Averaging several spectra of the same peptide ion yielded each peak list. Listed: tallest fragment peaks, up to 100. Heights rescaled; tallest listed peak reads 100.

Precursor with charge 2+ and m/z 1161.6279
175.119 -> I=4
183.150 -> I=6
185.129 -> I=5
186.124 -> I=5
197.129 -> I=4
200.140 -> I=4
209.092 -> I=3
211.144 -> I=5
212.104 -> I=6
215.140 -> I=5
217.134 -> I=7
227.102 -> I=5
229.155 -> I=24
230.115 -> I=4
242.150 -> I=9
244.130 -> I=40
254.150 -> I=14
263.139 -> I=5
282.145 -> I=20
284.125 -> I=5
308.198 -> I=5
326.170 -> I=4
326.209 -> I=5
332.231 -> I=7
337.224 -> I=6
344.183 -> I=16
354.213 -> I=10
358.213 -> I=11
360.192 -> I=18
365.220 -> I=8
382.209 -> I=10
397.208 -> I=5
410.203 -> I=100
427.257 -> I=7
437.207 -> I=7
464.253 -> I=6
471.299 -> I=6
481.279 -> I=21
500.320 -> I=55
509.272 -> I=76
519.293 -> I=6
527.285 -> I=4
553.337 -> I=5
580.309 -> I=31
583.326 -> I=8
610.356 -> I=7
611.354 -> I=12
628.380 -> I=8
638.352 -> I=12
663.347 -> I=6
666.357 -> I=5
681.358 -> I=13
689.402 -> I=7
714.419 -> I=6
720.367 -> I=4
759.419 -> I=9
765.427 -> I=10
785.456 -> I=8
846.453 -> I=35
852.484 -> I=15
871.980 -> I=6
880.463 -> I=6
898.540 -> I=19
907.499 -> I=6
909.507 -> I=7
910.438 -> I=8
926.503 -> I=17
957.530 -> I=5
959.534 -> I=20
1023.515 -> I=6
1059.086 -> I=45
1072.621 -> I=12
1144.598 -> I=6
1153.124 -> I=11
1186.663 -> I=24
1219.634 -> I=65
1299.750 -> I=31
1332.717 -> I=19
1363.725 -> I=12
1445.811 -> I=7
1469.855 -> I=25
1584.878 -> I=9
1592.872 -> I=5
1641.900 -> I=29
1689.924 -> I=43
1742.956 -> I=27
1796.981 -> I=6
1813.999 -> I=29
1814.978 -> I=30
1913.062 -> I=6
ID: Q[Gln->pyro-Glu]GIQVATGDGILNLLSMQPAGKK
Match probability: 0.99
Lower-ranked matches: -
Modified residues: cyclisation to pyroglutamate on Q1
Calculated mass: 2321.2413 Da
Annotated peaks: int GK at 186.124, int ATG-H2O at 212.104, int ATG at 230.115, int IQ at 242.150, a(3) at 254.150, b(3) at 282.145, y(3) at 332.231, int PAGK at 354.213, a(4) at 382.209, b(4) at 410.203, a(5) at 481.279, y(5) at 500.320, b(5) at 509.272, b(6) at 580.309, y(6)-NH3 at 611.354, y(6) at 628.380, b(7)-H2O at 663.347, b(7) at 681.358, b(8)-H2O at 720.367, y(7) at 759.419, y(8) at 846.453, y(17)++ at 871.980, y(18)++ at 907.499, b(10) at 910.438, y(9) at 959.534, b(11) at 1023.515, y(10) at 1072.621, p-NH3++ at 1153.124, y(11) at 1186.663, y(12) at 1299.750, b(14) at 1363.725, y(14) at 1469.855, y(15) at 1584.878, y(16) at 1641.900, y(17) at 1742.956, y(18) at 1813.999, y(18) isotope at 1814.978, y(19) at 1913.062

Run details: The biological source of the sample is Escherichia coli. The method of fragmentation was HCD.